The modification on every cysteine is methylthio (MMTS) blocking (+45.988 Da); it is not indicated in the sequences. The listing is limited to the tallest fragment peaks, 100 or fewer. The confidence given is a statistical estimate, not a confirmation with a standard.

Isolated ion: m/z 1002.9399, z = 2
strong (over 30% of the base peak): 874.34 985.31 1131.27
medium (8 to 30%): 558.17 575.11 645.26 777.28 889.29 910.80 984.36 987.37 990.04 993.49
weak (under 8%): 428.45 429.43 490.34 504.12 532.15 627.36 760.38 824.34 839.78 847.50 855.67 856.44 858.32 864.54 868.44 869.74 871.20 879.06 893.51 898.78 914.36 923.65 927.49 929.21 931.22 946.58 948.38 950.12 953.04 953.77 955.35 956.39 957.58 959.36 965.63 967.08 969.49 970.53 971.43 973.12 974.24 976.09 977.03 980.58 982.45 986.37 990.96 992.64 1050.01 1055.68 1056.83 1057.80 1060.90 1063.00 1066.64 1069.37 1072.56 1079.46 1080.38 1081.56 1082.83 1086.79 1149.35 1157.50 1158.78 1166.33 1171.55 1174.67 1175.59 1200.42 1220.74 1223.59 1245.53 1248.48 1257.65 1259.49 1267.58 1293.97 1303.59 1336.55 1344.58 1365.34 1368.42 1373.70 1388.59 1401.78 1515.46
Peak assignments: y7 874.34, b9-NH3 985.31, b10 1131.27, b8 889.29, b9-H2O 984.36, y6 777.28, b5 558.17, b6 645.26, b8-H2O 871.20, y10 1245.53, b12-H2O 1267.58
Best hit: [Gln->pyro-Glu]-QFVAESDEIEPGTEWER
Posterior probability: 99%
Modifications: cyclisation to pyroglutamate on the N-terminus
Formula: C88H125N21O33
Calculated monoisotopic mass: 2003.8749 Da
Cleavages seen: 6 of 16
Source protein: Clathrin light chain (BEMITA_LOCUS5151, A0A9P0CCK0)
Position in protein: 177-193
Neutral mass: 2003.865 Da
Residues the ladder does not order: Q1-E5, I9-E10, G12-R17

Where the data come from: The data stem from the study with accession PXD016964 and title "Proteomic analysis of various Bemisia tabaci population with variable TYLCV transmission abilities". The sample derives from Bemisia tabaci. Adults ground in liquid nitrogen, TCA-acetone precipitation, urea solubilisation, DTT reduction, MMTS blocking, trypsin digestion, SPE desalting; nanoLC C18 on LTQ Orbitrap Velos, top-10 DDA, triplicate injections with blanks. Sample conditions: material: whole adult insects; medium: cotton seedlings. Proteins were subjected to digestion with trypsin. These spectra were measured on LTQ Orbitrap Velos. Fragment m/z values are accurate only to about 0.5.